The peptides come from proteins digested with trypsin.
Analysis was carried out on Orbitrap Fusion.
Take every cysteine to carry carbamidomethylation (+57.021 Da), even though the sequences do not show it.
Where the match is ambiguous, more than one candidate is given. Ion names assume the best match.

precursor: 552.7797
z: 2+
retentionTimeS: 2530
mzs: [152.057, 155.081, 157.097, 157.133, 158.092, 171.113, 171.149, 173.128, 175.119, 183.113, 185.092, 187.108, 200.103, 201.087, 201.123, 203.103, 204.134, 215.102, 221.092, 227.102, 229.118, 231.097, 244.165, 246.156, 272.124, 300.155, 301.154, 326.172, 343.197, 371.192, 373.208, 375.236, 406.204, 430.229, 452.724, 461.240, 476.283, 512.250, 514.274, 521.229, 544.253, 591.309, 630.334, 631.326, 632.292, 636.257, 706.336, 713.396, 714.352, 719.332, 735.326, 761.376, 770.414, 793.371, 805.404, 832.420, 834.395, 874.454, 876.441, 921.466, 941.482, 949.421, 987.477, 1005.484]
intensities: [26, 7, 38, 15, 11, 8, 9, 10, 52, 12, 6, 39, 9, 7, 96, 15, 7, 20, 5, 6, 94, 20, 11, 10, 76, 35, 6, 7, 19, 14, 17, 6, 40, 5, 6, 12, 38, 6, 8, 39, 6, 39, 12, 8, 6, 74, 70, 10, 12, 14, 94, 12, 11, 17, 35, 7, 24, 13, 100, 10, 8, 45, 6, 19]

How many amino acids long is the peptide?
It has 10 residues.

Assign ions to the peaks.
y1-NH3 158.092; y1 175.119; a2 201.123; b2 229.118; b3 300.155; y3 375.236; y4 476.283; y5 591.309; y6 706.336; y7 805.404; y8 876.441; y9-H2O 987.477; y9 1005.484

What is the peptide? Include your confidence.
VEAVDDTTVR [99%]
Probably mixed in: GVDVVDDSSGR, 2+, precursor 553.26. Ions: b2 157.097; b3 272.124; b4 371.192; y4 406.204; y5 521.229; y6 636.257; y7 735.326; y8 834.395; y9 949.421